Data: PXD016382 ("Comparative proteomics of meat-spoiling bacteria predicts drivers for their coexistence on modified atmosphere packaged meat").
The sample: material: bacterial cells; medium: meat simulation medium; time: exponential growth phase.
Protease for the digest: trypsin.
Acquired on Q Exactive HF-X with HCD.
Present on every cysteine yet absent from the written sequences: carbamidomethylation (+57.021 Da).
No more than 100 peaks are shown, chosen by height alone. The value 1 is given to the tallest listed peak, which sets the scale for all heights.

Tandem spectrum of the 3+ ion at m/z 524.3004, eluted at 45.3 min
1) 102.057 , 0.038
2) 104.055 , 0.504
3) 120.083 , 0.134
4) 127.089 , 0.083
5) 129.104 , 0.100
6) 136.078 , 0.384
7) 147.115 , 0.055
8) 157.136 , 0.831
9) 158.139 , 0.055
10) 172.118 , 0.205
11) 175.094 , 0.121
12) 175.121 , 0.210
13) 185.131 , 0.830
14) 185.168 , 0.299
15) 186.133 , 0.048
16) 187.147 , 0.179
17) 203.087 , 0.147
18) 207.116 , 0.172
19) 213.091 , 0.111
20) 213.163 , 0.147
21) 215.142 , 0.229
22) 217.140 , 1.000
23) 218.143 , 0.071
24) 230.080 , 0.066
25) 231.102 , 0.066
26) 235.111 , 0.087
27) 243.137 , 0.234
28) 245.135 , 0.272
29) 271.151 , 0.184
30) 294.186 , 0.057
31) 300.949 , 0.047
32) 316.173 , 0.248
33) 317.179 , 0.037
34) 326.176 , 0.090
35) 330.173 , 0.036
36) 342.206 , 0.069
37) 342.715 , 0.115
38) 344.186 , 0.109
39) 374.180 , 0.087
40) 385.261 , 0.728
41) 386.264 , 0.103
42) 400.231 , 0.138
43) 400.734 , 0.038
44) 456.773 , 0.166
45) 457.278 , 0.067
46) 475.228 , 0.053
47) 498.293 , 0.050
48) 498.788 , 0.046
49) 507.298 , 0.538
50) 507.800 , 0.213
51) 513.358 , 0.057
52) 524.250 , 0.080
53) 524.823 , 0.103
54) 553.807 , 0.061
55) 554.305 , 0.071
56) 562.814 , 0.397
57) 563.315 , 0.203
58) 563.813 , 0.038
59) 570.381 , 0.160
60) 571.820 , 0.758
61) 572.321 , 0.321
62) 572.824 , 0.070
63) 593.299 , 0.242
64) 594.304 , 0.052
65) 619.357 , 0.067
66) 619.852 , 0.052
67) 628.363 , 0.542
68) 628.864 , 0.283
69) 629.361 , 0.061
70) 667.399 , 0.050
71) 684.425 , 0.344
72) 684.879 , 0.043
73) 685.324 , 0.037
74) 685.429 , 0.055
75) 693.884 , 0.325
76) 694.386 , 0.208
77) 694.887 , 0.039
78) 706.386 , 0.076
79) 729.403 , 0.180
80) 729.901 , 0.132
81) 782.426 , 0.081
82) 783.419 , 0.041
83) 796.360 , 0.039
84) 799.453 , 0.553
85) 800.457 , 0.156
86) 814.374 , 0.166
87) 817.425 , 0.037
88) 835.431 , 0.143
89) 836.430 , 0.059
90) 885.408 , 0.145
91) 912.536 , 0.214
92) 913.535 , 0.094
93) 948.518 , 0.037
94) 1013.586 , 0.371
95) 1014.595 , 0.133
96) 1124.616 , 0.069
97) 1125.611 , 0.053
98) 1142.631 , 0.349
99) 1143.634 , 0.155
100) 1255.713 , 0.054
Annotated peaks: y1 +R at 175.121, y3 +PI at 385.261, y4 +K at 513.358, y5 +G at 570.381, y6 +N at 684.425, y6^2 at 342.715, y7 +D at 799.453, y7^2 at 400.231, y8 +L at 912.536, y8^2 at 456.773, y9 +T at 1013.586, y9^2 at 507.298, y10 +E at 1142.631, y10^2 at 571.820, y11 +I at 1255.713, y11^2 at 628.363, y12^2 +M at 693.884, y13^2 +A at 729.403, b2 +LA at 185.131, b3 +M at 316.173, y6-NH3 at 667.399, y7-NH3 at 782.426, y9-H2O^2 at 498.293, y9-NH3^2 at 498.788, y10-H2O at 1124.616, y10-H2O^2 at 562.814, y11-H2O^2 at 619.357, y12-H2O^2 at 684.879, a2 at 157.136, int AM-CO at 175.094, int TL-CO at 187.147, int AM at 203.087, int ET-H2O at 213.091, int TL at 215.142, int MI-CO at 217.140, int DN at 230.080, int ET at 231.102, int IE at 243.137, int MI at 245.135, int IET-H2O at 326.176, int TLD at 330.173, int IET at 344.186, int MIE at 374.180, int MIET at 475.228, E immonium at 102.057, M immonium at 104.055, a2 M+1 at 158.139, b2 M+1 at 186.133, int MI-CO M+1 at 218.143, b3 M+1 at 317.179, y3 M+1 at 386.264, y7^2 M+1 at 400.734, y8^2 M+1 at 457.278, y9^2 M+1 at 507.800, y10-H2O^2 M+1 at 563.315, y10-H2O^2 M+2 at 563.813, y10^2 M+1 at 572.321, y10^2 M+2 at 572.824, y11^2 M+1 at 628.864, y11^2 M+2 at 629.361, y6 M+1 at 685.429, y12^2 M+1 at 694.386, y12^2 M+2 at 694.887, y13^2 M+1 at 729.901, y7 M+1 at 800.457, y8 M+1 at 913.535, y9 M+1 at 1014.595, y10-H2O M+1 at 1125.611, y10 M+1 at 1143.634
Best hit: LAMIETLDNGKPIR
Estimated confidence: secure, 99%
Formula: C68H119N19O21S | Share of listed intensity explained: 81% | Protein match: Putative aldehyde dehydrogenase AldA (BTBSAS_90104, A0A1D2JTI4) | Observed mass: 1569.879 Da | Order not fixed by the main ion series: P12-I13